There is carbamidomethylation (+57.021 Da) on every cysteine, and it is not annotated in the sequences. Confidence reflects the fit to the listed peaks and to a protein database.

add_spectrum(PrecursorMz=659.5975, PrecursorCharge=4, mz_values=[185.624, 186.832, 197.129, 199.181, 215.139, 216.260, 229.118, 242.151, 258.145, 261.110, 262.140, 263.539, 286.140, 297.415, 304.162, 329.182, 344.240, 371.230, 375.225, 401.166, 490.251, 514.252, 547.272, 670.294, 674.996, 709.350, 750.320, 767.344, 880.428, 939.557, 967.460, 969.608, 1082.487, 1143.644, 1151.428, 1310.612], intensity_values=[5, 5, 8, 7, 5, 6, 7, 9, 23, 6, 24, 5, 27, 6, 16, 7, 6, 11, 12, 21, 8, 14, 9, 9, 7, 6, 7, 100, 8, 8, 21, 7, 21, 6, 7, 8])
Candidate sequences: {"SGLLATTINTLLQNLDSIPNHDER": "strong"}
Mods: none
Formula: C112H187N33O40
Calculated mass: 2634.3613 Da
Error: -0.2 ppm
Explained intensity: 55%
Bonds covered: 8 of 23
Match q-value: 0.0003
From protein: Protein transport protein SEC24 (SEC24, P40482)
Protein positions: 319-342
Observed mass: 2634.361 Da
Stretches of unproven order: S1-L3, A5-L15, N20-D22, E23-R24
Peak assignments:
int TI-H2O: 197.129
int TI: 215.139
int LD: 229.118
int LQ: 242.151
b3: 258.145
y2: 304.162
int TIN: 329.182
b4: 371.230
y5: 670.294
y6-NH3: 750.320
y6: 767.344
y7: 880.428
y8: 967.460
y9: 1082.487

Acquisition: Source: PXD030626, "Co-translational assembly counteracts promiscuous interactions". The material is from Saccharomyces cerevisiae. Digestion protease: trypsin. Tandem mass spectra were obtained on Orbitrap Fusion Lumos. Multiply charged fragments may be listed at their singly charged m/z, since the data were charge-deconvoluted.